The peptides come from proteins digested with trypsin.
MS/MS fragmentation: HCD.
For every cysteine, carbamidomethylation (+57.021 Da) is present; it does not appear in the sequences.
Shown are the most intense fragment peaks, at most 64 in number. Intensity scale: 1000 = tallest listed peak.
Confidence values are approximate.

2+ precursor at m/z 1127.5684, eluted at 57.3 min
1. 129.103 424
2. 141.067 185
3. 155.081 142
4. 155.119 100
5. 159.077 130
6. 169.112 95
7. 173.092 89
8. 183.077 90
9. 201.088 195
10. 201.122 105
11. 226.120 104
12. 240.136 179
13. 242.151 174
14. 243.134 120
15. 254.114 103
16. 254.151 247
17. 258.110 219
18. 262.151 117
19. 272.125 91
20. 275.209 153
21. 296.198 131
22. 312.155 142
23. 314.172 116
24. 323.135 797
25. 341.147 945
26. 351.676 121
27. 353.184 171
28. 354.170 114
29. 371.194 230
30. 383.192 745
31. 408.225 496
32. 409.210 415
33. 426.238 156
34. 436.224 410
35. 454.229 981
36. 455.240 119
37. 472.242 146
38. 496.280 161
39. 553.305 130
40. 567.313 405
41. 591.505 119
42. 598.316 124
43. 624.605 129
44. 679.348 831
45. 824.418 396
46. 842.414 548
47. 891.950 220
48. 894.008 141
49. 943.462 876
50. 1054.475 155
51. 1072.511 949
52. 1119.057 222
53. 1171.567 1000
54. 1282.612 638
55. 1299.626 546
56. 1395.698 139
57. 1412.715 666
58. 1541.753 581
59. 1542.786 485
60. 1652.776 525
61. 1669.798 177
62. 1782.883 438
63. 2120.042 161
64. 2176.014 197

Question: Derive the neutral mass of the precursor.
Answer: In daltons, 2253.122, from (m/z − 1.00728) × 2.

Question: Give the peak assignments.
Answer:
ion	m/z
y2 +KK	275.209
y6	679.348
y8 +TY	943.462
y9 +E	1072.511
y10 +V	1171.567
y11 +Q	1299.626
y13 +EL	1541.753
y14 +Q	1669.798
y15 +L	1782.883
y15^2	891.950
b2 +EA	201.088
b3 +A	272.125
b5 +SI	472.242
b8 +LQE	842.414
b13	1412.715
y1-18	129.103
y9-18	1054.475
y11-17	1282.612
y14-17	1652.776
b2-18	183.077
b3-18	254.114
b4-18	341.147
b5-18	454.229
b6-18	567.313
b8-18	824.418
b13-17	1395.698
a2	173.092
precursor-17^2	1119.057
int(AS-18)	141.067
int(AS)	159.077
int(SI)	201.122
int(LQ)	242.151
int(EL)	243.134
int(QE)	258.110
int(LQE-18)	353.184
int(LQE)	371.194

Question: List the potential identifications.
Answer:
1) EAASILQELQVETYGSMEKK (99%)

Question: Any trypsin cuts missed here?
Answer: The sequence shows 1: after K19.

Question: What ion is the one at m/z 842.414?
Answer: mz=842.414; ion=b8; description=the first 8 residues (EAASILQE), charge 1+

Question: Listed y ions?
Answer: y2, y6, y8, y9, y10, y11, y13, y14 and y15.